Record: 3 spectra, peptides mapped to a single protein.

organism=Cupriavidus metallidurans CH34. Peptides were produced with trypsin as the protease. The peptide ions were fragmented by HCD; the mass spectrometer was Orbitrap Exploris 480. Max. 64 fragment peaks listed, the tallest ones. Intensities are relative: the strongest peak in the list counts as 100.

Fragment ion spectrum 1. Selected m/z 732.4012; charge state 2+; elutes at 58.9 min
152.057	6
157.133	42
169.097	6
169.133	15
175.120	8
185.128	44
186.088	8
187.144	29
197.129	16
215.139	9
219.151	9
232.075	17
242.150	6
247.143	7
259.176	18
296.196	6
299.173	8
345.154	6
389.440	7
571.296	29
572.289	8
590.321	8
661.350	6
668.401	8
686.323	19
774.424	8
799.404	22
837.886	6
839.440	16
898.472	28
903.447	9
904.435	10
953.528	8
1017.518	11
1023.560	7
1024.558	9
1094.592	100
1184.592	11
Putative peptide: ALGQPVVIDNRPGAG - 98%
Interpreted peaks: 571.30 = y6+ | 686.32 = y7+ | 799.40 = y8+ | 898.47 = y9+ | 1094.59 = y11+ | 185.13 = b2+ | 242.15 = b3+ | 186.09 = y3-H2O+ | 157.13 = a2+ | 169.13 = internal-PV-CO | 197.13 = internal-PV | 296.20 = internal-PVV | 299.17 = internal-LGQ

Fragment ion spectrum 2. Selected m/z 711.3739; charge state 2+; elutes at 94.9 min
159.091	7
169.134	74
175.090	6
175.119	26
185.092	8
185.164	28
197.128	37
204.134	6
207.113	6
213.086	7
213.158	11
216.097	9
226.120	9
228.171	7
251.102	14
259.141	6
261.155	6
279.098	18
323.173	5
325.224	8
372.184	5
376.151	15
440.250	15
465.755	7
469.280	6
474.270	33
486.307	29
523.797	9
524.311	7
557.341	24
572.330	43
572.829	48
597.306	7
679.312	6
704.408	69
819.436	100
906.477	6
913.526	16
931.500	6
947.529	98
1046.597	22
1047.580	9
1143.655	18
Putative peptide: YDPVKDFAPITR - 99%
Interpreted peaks: 175.12 = y1+ | 486.31 = y4+ | 557.34 = y5+ | 704.41 = y6+ | 819.44 = y7+ | 947.53 = y8+ | 474.27 = y8++ | 1046.60 = y9+ | 1143.66 = y10+ | 572.33 = y10++ | 279.10 = b2+ | 376.15 = b3+ | 259.14 = y2-NH3+ | 469.28 = y4-NH3+ | 465.76 = y8-NH3++ | 251.10 = a2+ | 169.13 = internal-PV-CO | 185.09 = internal-DP-CO | 197.13 = internal-PV | 213.09 = internal-DP | 228.17 = internal-VK | 325.22 = internal-PVK | 440.25 = internal-DPVK | 572.83 = y10++ isotope

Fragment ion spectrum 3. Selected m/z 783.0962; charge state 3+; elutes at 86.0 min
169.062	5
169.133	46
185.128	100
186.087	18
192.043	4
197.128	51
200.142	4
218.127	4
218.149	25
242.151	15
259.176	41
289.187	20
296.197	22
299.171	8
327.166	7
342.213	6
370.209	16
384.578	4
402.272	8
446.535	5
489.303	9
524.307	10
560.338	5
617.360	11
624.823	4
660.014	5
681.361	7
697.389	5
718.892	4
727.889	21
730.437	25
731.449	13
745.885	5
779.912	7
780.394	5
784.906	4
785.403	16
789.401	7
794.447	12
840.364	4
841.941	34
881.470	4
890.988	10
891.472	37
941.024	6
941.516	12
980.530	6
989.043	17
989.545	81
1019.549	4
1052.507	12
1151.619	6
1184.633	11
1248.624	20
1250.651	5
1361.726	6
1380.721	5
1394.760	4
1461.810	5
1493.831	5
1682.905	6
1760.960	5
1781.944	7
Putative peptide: ALGQPVVIDNRPGAGGN[Deamidated]IGASLAAK - 90%; else ALGQPVVIDN[Deamidated]RPGAGGNIGASLAAK - 5%
Interpreted peaks under the best match: 218.15 = y2+ | 289.19 = y3+ | 402.27 = y4+ | 489.30 = y5+ | 560.34 = y6+ | 617.36 = y7+ | 730.44 = y8+ | 1184.63 = y14+ | 727.89 = y16++ | 785.40 = y17++ | 1682.91 = y18+ | 841.94 = y18++ | 1781.94 = y19+ | 891.47 = y19++ | 941.02 = y20++ | 989.55 = y21++ | 185.13 = b2+ | 242.15 = b3+ | 370.21 = b4+ | 941.52 = y11-H2O+ | 718.89 = y16-H2O++ | 980.53 = y21-H2O++ | 342.21 = a4+ | 169.13 = internal-PV-CO | 186.09 = internal-GQ | 197.13 = internal-PV | 296.20 = internal-PVV | 299.17 = internal-LGQ | 524.31 = internal-PVVID

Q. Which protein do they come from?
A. Extra-cytoplasmic Solute Receptor (bug, Q1LH33).

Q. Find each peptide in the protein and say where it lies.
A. ALGQPVVIDNRPGAG (68-82), ALGQPVVIDNRPGAGGNIGASLAAK (68-92), YDPVKDFAPITR (120-131).

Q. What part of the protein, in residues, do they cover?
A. covered=37; length=334 residues; coverage=11%